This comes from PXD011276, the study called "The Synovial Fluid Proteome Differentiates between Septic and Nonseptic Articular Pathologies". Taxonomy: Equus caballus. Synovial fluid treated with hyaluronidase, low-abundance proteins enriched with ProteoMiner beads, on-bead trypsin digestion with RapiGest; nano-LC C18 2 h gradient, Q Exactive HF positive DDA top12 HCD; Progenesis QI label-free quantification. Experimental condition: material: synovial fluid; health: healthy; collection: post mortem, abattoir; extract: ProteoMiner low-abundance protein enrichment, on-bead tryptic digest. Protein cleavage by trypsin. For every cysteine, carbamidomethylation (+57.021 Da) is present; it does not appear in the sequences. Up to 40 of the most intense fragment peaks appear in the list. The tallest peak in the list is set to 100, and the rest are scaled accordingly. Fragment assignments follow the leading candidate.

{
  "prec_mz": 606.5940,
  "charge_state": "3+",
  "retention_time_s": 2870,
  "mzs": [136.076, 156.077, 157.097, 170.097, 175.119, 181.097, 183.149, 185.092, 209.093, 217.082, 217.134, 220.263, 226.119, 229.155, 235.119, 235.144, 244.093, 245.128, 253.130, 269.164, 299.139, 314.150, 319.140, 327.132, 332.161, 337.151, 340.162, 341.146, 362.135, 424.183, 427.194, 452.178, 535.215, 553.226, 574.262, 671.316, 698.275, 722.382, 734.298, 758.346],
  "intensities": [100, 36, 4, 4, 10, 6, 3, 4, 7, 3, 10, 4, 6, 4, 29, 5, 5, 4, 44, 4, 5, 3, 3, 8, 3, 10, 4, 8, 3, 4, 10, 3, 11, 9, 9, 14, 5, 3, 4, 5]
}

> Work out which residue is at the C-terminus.
H = histidine.

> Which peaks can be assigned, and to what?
{"immonium Y": 136.076, "y1": 156.077, "internal-SP-28": 157.097, "internal-SP": 185.092, "b2-18": 209.093, "internal-DT": 217.082, "internal-PF-28": 217.134, "internal-PQ": 226.119, "y2-18": 235.119, "internal-QD": 244.093, "internal-PF": 245.128, "y2": 253.130, "internal-YY-28": 299.139, "internal-SPF-18": 314.150, "internal-YY": 327.132, "internal-SPF": 332.161, "b3-18": 337.151, "y3": 340.162, "internal-PQD": 341.146, "y4": 427.194, "b4-18": 452.178, "b5-18": 553.226, "y5": 574.262, "y6": 671.316, "b6": 734.298, "y7": 758.346}

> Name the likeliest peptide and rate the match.
- EPQDTYYYSPFSSPH (confident)

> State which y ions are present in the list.
y1, y2, y3, y4, y5, y6 and y7.

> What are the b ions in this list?
b6.

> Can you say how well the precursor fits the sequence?
The calculated m/z equals 606.5933; accordingly, the error equals +1.2 ppm.

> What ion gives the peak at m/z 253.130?
The m/z 253.130 peak is y2, meaning the last 2 residues (PH), charge 1+.